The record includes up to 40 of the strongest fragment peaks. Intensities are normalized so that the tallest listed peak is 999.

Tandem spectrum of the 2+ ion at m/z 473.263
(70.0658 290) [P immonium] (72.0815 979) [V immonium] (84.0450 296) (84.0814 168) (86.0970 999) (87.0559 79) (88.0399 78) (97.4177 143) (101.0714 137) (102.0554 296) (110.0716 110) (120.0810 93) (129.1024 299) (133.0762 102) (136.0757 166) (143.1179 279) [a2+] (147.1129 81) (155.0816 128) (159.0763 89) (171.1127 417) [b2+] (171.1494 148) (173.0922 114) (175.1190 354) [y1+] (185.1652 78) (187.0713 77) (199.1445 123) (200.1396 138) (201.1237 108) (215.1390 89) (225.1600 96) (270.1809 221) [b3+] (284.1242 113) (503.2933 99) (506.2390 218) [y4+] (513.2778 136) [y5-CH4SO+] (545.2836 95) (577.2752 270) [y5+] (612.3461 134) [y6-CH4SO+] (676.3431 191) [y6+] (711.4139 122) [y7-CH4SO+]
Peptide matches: {"VAVVAPM[Oxidation]SR": 0.85, "VAVVAP[Oxidation]MSR": 0.15}
Localization is not certain.
Modifications: oxidation on M7
Chemical formula: C40H72N12O12S
Backbone bonds with an ion: 5 of 8
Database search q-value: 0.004
Measured neutral mass: 944.511 Da
Residues the ladder does not order: V1-A2, P6-S8

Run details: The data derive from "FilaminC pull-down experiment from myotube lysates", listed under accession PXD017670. The study covers Homo sapiens and Mus musculus. Recorded for this sample: strain: C2 myotubes; material: myotube lysate pull-down eluate (gel band). The proteins underwent trypsin digestion. Mass spectrometer: Q Exactive. The software merged each recognised isotope cluster into one peak at charge 1.